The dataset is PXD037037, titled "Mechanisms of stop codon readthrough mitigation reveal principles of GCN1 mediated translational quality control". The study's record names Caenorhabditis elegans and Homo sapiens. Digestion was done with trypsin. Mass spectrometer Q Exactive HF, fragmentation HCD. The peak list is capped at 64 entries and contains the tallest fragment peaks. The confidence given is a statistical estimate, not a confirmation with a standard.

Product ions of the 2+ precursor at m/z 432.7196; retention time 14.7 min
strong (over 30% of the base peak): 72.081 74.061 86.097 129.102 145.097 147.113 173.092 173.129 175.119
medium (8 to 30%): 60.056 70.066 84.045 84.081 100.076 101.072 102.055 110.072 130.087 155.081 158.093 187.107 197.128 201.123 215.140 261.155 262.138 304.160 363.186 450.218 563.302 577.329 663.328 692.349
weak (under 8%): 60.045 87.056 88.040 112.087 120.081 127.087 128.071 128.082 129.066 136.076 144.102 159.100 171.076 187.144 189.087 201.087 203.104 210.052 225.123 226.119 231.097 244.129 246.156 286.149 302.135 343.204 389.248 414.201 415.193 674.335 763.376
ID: TAELSTDK
Reliability: 99%
Bonds covered: 7 of 7
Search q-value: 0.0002
Organism: Caenorhabditis elegans
Interpreted peaks: 60.045 is immonium S, 74.061 is a1, 84.045 is immonium E-H2O, 84.081 is immonium K-NH3, 86.097 is immonium L/I, 88.040 is immonium D, 102.055 is immonium E, 129.102 is y1-H2O, 130.087 is y1-NH3, 145.097 is a2, 147.113 is y1, 155.081 is b2-H2O, 171.076 is ST-H2O internal, 173.092 is b2, 173.129 is LS-CO internal, 189.087 is ST internal, 201.087 is AE internal, 201.123 is LS internal, 244.129 is y2-H2O, 262.138 is y2, 302.135 is b3, 363.186 is y3, 450.218 is y4, 563.302 is y5, 674.335 is y6-H2O, 692.349 is y6, 763.376 is y7